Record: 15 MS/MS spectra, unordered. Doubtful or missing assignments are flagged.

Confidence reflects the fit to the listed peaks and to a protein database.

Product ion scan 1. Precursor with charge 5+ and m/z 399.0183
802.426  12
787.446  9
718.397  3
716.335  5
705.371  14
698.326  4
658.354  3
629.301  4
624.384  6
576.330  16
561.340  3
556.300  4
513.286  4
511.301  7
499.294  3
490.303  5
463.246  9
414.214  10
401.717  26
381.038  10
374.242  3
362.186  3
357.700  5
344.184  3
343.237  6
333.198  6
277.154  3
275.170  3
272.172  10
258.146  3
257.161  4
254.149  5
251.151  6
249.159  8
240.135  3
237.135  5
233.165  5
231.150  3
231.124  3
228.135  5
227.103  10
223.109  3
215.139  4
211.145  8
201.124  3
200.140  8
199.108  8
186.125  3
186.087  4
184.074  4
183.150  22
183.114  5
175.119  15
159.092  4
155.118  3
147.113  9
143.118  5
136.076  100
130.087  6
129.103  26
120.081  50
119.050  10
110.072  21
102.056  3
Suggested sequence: KHSEFISYPIYLHVQK picked at isotope +2 (highly likely, 95%)
Calculated monoisotopic mass: 1988.0520 Da; Protein's organism: Neurospora crassa
Annotated peaks:
136.076,imm(Y)
120.081,imm(F)
129.103,y1-H2O
110.072,imm(H)
414.214,int. YLH
147.113,y1
787.446,y6
511.301,y4
130.087,y1-NH3
624.384,y5
333.198,y8+++
257.161,y2-H2O
629.301,b5
499.294,y8++
102.056,imm(E)
275.170,y2
258.146,y2-NH3
374.242,y3

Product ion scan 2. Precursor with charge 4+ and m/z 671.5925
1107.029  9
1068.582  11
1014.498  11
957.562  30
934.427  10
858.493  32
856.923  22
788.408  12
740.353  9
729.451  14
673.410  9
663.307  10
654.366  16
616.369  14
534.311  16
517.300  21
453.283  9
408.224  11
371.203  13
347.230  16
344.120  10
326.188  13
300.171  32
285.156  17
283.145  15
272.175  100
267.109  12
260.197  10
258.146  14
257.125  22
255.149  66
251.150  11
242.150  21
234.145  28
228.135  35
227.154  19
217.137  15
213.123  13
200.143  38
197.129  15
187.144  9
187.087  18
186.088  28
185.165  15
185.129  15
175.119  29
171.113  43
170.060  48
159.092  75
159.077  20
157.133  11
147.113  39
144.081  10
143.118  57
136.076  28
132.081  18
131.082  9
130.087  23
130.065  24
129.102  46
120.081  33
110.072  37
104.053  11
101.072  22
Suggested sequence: WLAVGQAMLHENYSVDRVHELSK picked at isotope +1 (highly likely, 90%)
Calculated monoisotopic mass: 2681.3384 Da; Protein's organism: Neurospora crassa
Annotated peaks:
272.175,a2
159.092,imm(W)
129.102,y1-H2O
147.113,y1
110.072,imm(H)
228.135,int. AVG
300.171,b2
136.076,imm(Y)
234.145,y2
130.087,y1-NH3
257.125,int. GQA
101.072,imm(Q)
856.923,y14++
285.156,int. VGQ
347.230,y3
371.203,b3
1014.498,y17++
104.053,imm(M)

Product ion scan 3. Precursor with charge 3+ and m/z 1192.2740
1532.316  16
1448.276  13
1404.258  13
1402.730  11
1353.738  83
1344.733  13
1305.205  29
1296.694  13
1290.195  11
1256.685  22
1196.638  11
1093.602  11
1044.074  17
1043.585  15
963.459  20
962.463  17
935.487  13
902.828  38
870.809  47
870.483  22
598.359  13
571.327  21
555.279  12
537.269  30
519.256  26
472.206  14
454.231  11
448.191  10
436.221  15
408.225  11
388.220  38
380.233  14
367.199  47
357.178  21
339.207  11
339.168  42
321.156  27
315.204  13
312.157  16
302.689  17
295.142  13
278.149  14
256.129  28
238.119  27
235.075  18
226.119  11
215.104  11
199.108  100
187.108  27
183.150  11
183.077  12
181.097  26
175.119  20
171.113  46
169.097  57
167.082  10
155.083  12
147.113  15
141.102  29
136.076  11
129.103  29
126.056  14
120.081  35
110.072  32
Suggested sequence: DVPTPASTPPPTEVPETLVQSDNRPRPLVS(+79.97)PAK picked at isotope +2 (more likely than not, 80%) / DVPTPASTPPPTEVPETLVQS(+79.97)DNRPRPLVSPAK picked at isotope +2 (less likely, 5%) / something else (less likely, 15%)
Same sequence; the site is what is uncertain.
Protein's organism: Neurospora crassa
Annotated peaks for the first candidate:
1353.738,y25-H3PO4++
367.199,int. PTPA
339.168,y6-NH3++
129.103,y1-H2O
1305.205,y24-H3PO4++
256.129,int. PAS
238.119,int. PAS-H2O
187.108,a2
1256.685,y23-H3PO4++
357.178,int. TPAS
312.157,b3
147.113,y1
1043.585,y19-H3PO4++
315.204,y3
1404.258,y26-H3PO4++
1296.694,y11-H2O
555.279,int. PTPAST
1402.730,y25++
454.231,int. PTPAS
215.104,b2

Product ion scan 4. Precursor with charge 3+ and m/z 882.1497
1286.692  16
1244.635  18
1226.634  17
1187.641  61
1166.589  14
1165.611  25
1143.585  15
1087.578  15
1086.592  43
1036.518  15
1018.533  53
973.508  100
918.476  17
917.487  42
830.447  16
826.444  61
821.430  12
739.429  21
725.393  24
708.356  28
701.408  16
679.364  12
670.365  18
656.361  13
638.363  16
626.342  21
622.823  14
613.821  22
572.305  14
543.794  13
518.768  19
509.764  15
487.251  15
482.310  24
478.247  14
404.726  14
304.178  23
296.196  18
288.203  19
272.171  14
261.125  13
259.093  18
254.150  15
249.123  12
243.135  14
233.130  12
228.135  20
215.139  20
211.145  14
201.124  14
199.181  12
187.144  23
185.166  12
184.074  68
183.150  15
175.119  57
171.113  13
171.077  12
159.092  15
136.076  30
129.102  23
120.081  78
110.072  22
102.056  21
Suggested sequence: RFPPQLSM(+15.99)LGTLVTIFTSSFTKR picked at isotope +1 (almost certain, 99%)
Calculated monoisotopic mass: 2642.4254 Da; Protein's organism: Neurospora crassa
Annotated peaks:
973.508,b8
120.081,imm(F)
826.444,b7
1187.641,y10
175.119,y1
1086.592,b9
708.356,y6-NH3
725.393,y6
304.178,b2
187.144,int. TL-CO
613.821,b11-H2O++
739.429,b6
626.342,b5
215.139,int. TL
1244.635,b11
670.365,b12-H2O++
1226.634,b11-H2O
638.363,y5
1286.692,y11
1143.585,b10
487.251,b8++
622.823,b11++
404.726,b7-H2O++
201.124,int. LS
478.247,b8-H2O++
572.305,b10++
543.794,b9++
171.113,int. LG
261.125,int. M(+15.99)L
679.364,b12++
249.123,int. FT
233.130,int. M(+15.99)L-CO

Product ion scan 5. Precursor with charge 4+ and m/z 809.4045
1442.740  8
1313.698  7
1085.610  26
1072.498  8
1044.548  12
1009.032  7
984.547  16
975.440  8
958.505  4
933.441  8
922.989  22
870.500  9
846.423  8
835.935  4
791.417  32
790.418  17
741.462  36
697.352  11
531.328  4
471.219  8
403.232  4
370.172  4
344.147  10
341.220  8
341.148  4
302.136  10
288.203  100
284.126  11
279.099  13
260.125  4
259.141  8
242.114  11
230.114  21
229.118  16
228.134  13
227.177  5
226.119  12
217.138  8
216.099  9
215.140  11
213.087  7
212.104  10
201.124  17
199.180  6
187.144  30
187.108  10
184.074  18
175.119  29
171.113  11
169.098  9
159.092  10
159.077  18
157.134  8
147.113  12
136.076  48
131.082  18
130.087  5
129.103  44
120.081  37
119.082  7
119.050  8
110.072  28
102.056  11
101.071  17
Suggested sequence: SATQTPADKDGIYDVEVEDLTNEPLKDIR picked at isotope +2 (almost certain, 99%)
Calculated monoisotopic mass: 3231.5783 Da; Protein's organism: Neurospora crassa
Annotated peaks:
288.203,y2
136.076,imm(Y)
741.462,y6
175.119,y1
1085.610,y9
159.077,b2
131.082,a2
101.071,imm(Q)
984.547,y8
242.114,b3-H2O
284.126,int. PAD
102.056,imm(E)
344.147,int. DVE
870.500,y7
1442.740,y12
1072.498,b11
471.219,b5-H2O
1313.698,y11
403.232,y3
341.148,int. NEP
370.172,b4-H2O
260.125,b3
531.328,y4
835.935,y14++

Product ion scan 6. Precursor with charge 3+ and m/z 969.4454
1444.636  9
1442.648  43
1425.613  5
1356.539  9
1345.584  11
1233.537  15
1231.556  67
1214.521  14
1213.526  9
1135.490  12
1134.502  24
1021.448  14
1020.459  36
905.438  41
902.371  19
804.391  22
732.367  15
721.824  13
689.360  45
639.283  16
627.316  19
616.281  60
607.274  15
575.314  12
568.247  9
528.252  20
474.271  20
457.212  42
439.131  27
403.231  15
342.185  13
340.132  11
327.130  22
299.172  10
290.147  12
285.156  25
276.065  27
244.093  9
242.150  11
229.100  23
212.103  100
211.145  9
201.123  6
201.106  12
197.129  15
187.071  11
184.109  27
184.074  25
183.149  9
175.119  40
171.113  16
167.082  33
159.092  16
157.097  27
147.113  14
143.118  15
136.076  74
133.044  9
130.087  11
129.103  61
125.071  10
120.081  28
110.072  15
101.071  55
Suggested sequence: GVQPMLDAVC(+57.02)DYLPNPNDTDNTALDR picked at isotope +2 (almost certain, 98%)
Calculated monoisotopic mass: 2903.3066 Da; Protein's organism: Neurospora crassa
Annotated peaks:
212.103,int. PN
136.076,imm(Y)
1231.556,y11
129.103,a2
616.281,y11++
101.071,imm(Q)
689.360,y6
1442.648,y13
457.212,int. PMLD
905.438,y8
175.119,y1
1020.459,y9
184.109,int. PN-CO
276.065,int. C(+57.02)D
157.097,b2
439.131,int. C(+57.02)DY
285.156,b3
1134.502,y10
229.100,int. PM
804.391,y7
327.130,int. PND
474.271,y4
528.252,int. PMLDA
627.316,int. PMLDAV
171.113,int. AV
607.274,y11-H2O++
403.231,y3
143.118,int. AV-CO
1214.521,y11-NH3
342.185,int. PML
721.824,y13++
201.106,int. PM-CO
575.314,y5
290.147,y2
187.071,int. DA
1345.584,y12
211.145,int. LP
183.149,int. LP-CO
133.044,imm(C(cam))
1425.613,y13-NH3

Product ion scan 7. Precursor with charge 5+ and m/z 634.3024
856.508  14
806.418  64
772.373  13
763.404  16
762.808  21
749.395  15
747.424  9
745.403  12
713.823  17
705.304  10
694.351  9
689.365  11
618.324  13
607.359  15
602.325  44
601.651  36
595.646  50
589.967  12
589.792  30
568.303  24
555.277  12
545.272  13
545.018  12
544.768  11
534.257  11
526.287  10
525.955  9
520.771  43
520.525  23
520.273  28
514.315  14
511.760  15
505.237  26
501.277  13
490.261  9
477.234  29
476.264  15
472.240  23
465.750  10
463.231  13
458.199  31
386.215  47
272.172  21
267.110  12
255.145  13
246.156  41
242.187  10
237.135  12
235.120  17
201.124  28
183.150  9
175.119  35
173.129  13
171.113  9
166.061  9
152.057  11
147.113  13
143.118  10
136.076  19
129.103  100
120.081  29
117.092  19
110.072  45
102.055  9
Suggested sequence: DLEHRKS(+79.97)FDDSNLGDGPTM(+15.99)VTQLKPNR picked at isotope +1 (about even, 45%) / DLEHRKSFDDS(+79.97)NLGDGPTM(+15.99)VTQLKPNR picked at isotope +1 (less likely, 15%) / something else (about even, 40%)
Same sequence; the site is what is uncertain.
Annotated peaks for the first candidate:
386.215,y3
110.072,imm(H)
602.325,y10++
175.119,y1
120.081,imm(F)
201.124,a2
762.808,b12++
713.823,b12-H3PO4++
856.508,y7
514.315,y4
102.055,imm(E)

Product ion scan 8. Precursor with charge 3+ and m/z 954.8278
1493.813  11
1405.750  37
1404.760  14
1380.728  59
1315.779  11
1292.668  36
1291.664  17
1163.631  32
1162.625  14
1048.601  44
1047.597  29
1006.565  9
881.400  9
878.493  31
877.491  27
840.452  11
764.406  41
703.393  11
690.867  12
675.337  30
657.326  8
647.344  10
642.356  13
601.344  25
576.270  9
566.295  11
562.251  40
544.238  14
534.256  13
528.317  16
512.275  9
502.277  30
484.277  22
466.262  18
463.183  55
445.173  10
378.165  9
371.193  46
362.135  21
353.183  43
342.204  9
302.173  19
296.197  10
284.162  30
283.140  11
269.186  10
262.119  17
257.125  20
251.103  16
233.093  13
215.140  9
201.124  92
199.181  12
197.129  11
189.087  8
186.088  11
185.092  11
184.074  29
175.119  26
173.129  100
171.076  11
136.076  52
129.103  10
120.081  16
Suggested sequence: TVYSELPSYDVIIPAMLQHGIMNLR picked at isotope +2 (highly likely, 90%)
Calculated monoisotopic mass: 2859.4663 Da; Protein's organism: Neurospora crassa
Annotated peaks:
173.129,a2
201.124,b2
1380.728,y12
463.183,int. PSYD
136.076,imm(Y)
562.251,b5-H2O
675.337,b6-H2O
175.119,y1
690.867,y12++
1493.813,y13
840.452,y7
703.393,y6
378.165,int. YDV

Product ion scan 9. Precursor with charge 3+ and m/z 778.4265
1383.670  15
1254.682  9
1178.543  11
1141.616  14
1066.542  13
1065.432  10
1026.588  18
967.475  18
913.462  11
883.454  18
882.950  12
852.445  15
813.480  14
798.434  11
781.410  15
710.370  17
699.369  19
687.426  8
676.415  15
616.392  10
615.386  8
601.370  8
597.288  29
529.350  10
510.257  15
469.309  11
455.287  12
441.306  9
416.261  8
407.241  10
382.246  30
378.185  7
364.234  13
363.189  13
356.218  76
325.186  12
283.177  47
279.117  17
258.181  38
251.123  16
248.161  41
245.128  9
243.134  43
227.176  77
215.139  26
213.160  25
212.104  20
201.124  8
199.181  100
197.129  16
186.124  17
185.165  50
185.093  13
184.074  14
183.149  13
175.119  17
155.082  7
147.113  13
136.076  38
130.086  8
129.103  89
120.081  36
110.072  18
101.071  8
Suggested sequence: ILEIVPGKVSTEVDAALSFDTK picked at isotope +1 (almost certain, 99%)
Calculated monoisotopic mass: 2331.2573 Da; Protein's organism: Neurospora crassa
Annotated peaks:
199.181,a2
129.103,y1-H2O
227.176,b2
356.218,b3
283.177,int. PGK
248.161,y2
120.081,imm(F)
382.246,int. VPGK
597.288,y5
883.454,y17++ iso1
967.475,y9
710.370,y6
781.410,y7
1383.670,y13
852.445,y8
510.257,y4
363.189,y3
147.113,y1
1066.542,y10
882.950,y17++
455.287,int. LEIV
130.086,y1-NH3

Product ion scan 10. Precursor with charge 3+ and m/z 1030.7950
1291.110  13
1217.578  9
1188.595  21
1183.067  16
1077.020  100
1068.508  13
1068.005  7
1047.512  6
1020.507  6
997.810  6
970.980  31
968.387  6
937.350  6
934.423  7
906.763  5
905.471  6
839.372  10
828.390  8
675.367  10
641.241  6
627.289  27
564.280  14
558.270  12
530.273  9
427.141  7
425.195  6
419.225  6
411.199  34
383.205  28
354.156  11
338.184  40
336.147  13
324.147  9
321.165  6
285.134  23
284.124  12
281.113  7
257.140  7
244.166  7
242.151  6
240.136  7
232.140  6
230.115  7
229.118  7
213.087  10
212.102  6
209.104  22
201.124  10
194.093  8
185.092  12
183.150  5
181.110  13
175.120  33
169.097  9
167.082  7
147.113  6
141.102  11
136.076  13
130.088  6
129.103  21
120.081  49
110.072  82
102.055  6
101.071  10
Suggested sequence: TTAHFS(+79.97)PDPDTAIGQFGC(+57.02)LIC(+57.02)RPEYR picked at isotope +1 (highly likely, 90%)
Calculated monoisotopic mass: 3088.3572 Da; Protein's organism: Neurospora crassa
Annotated peaks:
1077.020,y18++
110.072,imm(H)
120.081,imm(F)
338.184,y2
411.199,b4
175.120,y1
970.980,y16++
383.205,a4
627.289,b6-H3PO4
285.134,int. HF
209.104,int. AH
1183.067,y20++
564.280,y4
1068.508,y18-NH3++
136.076,imm(Y)
181.110,int. AH-CO
1291.110,y22-H3PO4++
185.092,b2-H2O
558.270,b5
839.372,b8-H3PO4
213.087,int. PD
101.071,imm(Q)
530.273,a5
1217.578,y21-H3PO4++
828.390,y13++
257.140,int. HF-CO
997.810,p-H3PO4+++
937.350,b8
242.151,int. AIG
102.055,imm(E)

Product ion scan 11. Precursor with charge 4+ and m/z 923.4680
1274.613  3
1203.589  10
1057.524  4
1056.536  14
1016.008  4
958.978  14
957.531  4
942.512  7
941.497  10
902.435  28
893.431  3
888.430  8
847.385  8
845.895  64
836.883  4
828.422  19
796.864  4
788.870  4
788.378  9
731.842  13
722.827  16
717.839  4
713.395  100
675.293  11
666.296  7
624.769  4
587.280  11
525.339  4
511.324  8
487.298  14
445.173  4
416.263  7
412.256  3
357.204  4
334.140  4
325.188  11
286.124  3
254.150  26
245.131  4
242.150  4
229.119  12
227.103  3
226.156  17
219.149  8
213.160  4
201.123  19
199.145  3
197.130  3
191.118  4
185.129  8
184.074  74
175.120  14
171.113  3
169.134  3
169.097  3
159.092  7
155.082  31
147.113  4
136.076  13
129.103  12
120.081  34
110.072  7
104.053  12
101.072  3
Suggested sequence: VFGGPDAHHSDQTLLDLILMPGVAFDIDPEAGAIR picked at isotope +3 (highly likely, 90%)
Calculated monoisotopic mass: 3686.8403 Da; Protein's organism: Neurospora crassa
Annotated peaks:
713.395,y7
845.895,b16++
120.081,imm(F)
155.082,int. GP
902.435,b17++
254.150,int. PGV
828.422,y8
201.123,int. LD-CO
722.827,b14-H2O++
1056.536,y10
487.298,y5
958.978,b18++
175.120,y1
731.842,b14++
229.119,int. LD
104.053,imm(M)
587.280,int. PGVAFD
325.188,int. PGVA
675.293,b13++
1203.589,y11
941.497,y9
788.378,b15++
219.149,a2
185.129,int. AI
110.072,imm(H)
666.296,b13-H2O++
416.263,y4
242.150,int. GAI
245.131,int. LM
836.883,b16-H2O++
334.140,int. AFD
624.769,b12++
357.204,y7++
101.072,imm(Q)
227.103,int. PE
893.431,b17-H2O++
1274.613,y12
171.113,int. VA
286.124,int. MPG

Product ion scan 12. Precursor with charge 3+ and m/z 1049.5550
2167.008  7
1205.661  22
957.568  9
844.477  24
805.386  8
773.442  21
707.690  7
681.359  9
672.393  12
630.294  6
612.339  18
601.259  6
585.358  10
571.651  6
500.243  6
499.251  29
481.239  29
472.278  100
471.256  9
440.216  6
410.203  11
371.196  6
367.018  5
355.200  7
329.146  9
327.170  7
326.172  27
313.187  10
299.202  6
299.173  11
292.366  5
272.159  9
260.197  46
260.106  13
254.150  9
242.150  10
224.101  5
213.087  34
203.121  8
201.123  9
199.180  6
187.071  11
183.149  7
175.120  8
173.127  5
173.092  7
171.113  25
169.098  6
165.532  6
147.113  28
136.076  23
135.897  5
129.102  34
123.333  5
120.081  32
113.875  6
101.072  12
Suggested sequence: EGIQAISLASNGLNDVMQVFTLATSLPDIK picked at isotope +1 (about even, 60%) / EGIQAISLASN(+0.98)GLNDVMQVFTLATSLPDIK (less likely, 20%) / something else (less likely, 20%)
Either deamidation, or the instrument picked a heavier isotope.
Protein's organism: Neurospora crassa
Annotated peaks for the first candidate:
472.278,y4
260.197,y2
129.102,y1-H2O
213.087,int. PD
120.081,imm(F)
499.251,b5
481.239,b5-H2O
147.113,y1
326.172,int. LPD
171.113,int. GI
844.477,y8
773.442,y7
612.339,b6
260.106,int. MQ
672.393,y6
101.072,imm(Q)
187.071,b2
410.203,b4-H2O
299.173,int. GIQ
585.358,y5
313.187,int. IQA
242.150,int. IQ
201.123,int. IS
471.256,a5
272.159,a3
681.359,b7-H2O
329.146,int. NDV
957.568,y9
173.092,int. AT
173.127,int. IS-CO

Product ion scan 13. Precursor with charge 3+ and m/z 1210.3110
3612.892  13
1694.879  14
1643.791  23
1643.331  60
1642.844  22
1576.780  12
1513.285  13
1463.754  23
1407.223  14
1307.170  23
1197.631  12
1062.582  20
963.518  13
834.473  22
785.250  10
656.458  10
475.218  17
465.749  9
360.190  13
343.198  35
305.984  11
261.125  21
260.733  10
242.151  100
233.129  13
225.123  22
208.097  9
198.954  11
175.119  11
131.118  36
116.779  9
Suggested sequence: LQTPYVDVVFAHRPDAATPMLEIVEAFTQVIR picked at isotope +2 (about even, 60%) / something else (about even, 40%)
Annotated peaks:
242.151,b2
343.198,b3
1642.844,y29++
834.473,y7
225.123,b2-NH3
1062.582,y9
475.218,int. PYVD
360.190,int. PYV
963.518,y8
1197.631,y21++
175.119,y1

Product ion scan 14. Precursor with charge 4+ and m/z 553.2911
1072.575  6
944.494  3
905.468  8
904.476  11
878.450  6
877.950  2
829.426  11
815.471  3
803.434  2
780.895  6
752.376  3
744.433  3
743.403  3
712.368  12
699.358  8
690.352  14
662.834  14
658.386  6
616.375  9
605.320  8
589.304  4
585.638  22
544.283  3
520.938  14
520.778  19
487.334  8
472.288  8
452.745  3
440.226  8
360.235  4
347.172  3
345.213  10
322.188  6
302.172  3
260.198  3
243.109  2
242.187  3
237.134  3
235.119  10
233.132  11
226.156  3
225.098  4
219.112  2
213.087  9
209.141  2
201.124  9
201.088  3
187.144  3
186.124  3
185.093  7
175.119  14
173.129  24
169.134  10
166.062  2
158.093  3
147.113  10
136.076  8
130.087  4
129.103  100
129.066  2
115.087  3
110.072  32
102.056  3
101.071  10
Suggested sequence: LKPDPPHVHTAEREEPLSR picked at isotope +2 (highly likely, 90%)
Calculated monoisotopic mass: 2207.1447 Da; Protein's organism: Neurospora crassa
Annotated peaks:
110.072,imm(H)
585.638,y15+++
175.119,y1
662.834,y11++
520.938,y13+++
712.368,y12++
829.426,y14++
472.288,y4
780.895,y13++
878.450,y15++ iso1
242.187,b2
102.056,imm(E)
158.093,y1-NH3
877.950,y15++

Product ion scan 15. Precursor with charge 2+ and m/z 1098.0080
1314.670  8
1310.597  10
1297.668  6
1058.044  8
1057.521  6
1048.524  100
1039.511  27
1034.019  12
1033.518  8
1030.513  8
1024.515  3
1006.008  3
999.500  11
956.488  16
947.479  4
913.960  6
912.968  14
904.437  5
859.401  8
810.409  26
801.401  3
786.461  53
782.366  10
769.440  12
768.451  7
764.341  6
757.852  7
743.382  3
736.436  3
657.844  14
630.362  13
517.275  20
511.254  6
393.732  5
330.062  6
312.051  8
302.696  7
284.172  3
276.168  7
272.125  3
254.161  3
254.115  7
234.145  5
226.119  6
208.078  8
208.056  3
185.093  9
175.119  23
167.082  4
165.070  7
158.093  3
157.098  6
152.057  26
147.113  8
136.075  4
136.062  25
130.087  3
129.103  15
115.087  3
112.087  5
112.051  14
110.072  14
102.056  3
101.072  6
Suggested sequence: SPSPSGSLS(+79.97)PSSAADLRPSSAR picked at isotope +1 (more likely than not, 75%) / SPSPSGS(+79.97)LSPSSAADLRPSSAR picked at isotope +1 (less likely, 10%) / SPSPS(+79.97)GSLSPSSAADLRPSSAR picked at isotope +1 (less likely, 5%)
Same sequence; the site is what is uncertain.
Protein's organism: Neurospora crassa
Annotated peaks for the first candidate:
1048.524,p-H3PO4++
786.461,y7
175.119,y1
517.275,y5
956.488,y20-H3PO4++
912.968,y19-H3PO4++
657.844,y13++
769.440,y7-NH3
1310.597,b15-H3PO4
782.366,b9-H3PO4
185.093,b2
1314.670,y13
254.115,b3-H2O
768.451,y7-H2O
157.098,a2
112.087,imm(R-NH3)
167.082,b2-H2O
272.125,b3
158.093,y1-NH3
254.161,int. RP

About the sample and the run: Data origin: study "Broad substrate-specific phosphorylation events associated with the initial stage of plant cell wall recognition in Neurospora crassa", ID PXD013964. The analysed material came from Neurospora crassa. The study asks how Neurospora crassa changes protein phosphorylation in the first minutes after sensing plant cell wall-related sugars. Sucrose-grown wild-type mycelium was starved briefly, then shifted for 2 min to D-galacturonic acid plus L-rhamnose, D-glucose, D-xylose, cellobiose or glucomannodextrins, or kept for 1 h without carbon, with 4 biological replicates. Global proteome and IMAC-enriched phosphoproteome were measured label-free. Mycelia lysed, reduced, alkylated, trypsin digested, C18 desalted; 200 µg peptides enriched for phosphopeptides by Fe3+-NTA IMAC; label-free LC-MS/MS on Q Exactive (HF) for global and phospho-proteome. Proteins were cut into peptides with trypsin.